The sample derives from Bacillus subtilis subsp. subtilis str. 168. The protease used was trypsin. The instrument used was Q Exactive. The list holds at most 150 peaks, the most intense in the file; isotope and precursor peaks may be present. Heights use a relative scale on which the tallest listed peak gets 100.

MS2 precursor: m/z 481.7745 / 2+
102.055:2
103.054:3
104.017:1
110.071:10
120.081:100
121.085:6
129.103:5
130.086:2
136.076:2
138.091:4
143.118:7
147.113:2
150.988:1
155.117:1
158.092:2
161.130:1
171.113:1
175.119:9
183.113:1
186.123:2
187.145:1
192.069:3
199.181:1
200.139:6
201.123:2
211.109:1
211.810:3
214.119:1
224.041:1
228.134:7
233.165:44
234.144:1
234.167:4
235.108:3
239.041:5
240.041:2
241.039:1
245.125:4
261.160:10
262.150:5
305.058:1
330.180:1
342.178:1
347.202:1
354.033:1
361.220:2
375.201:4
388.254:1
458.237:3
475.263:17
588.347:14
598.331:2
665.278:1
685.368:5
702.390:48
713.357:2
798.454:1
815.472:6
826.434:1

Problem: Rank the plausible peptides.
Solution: FLNINVSR (near certain, 99%)

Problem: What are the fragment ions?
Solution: 175.119 = y1; 262.150 = y2; 361.220 = y3; 475.263 = y4; 588.347 = y5; 702.390 = y6; 815.472 = y7; 261.160 = b2; 375.201 = b3; 158.092 = y1-NH3; 245.125 = y2-NH3; 458.237 = y4-NH3; 685.368 = y6-NH3; 798.454 = y7-NH3; 233.165 = a2; 186.123 = int NV-CO; 200.139 = int LN-CO; 214.119 = int NV; 228.134 = int LN; 342.178 = int NIN; 120.081 = imm. F; 121.085 = imm. F iso1; 234.167 = a2 iso1